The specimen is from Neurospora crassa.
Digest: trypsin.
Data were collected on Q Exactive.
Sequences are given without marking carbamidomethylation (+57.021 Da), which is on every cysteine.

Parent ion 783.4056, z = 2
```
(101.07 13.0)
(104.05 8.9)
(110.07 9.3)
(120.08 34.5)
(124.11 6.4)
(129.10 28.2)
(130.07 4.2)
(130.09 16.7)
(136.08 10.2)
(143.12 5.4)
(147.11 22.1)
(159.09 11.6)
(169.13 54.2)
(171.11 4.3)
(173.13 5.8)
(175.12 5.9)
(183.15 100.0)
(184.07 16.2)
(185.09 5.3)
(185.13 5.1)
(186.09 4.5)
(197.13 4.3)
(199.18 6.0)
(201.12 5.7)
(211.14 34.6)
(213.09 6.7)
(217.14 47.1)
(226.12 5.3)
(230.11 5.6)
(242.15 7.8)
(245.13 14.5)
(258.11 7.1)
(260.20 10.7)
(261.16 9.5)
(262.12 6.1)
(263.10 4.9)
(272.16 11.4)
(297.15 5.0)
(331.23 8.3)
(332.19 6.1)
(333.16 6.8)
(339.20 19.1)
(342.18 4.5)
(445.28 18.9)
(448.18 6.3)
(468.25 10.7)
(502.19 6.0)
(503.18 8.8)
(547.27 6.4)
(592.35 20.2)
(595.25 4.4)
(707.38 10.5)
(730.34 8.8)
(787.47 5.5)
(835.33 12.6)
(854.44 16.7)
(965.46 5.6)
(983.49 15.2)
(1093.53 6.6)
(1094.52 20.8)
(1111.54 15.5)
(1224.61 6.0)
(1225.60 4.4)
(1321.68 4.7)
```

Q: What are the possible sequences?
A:
- IMPIQEFDFNALK (99%)

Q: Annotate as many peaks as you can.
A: 147.11 -> y1, 260.20 -> y2, 331.23 -> y3, 445.28 -> y4, 592.35 -> y5, 707.38 -> y6, 854.44 -> y7, 983.49 -> y8, 1111.54 -> y9, 1321.68 -> y11, 245.13 -> b2, 342.18 -> b3, 129.10 -> y1-H2O, 130.09 -> y1-NH3, 1093.53 -> y9-H2O, 1094.52 -> y9-NH3, 547.27 -> y9-H2O++, 217.14 -> a2, 333.16 -> internal FNA, 339.20 -> internal PIQ, 448.18 -> internal DFNA, 468.25 -> internal PIQE, 730.34 -> internal PIQEFD, 101.07 -> imm Q, 104.05 -> imm M, 120.08 -> imm F

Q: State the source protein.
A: Mitochondrial mRNA processing protein PET127 (NCU01304, Q7RVW2), residues 44 to 56.

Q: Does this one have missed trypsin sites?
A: Zero missed sites.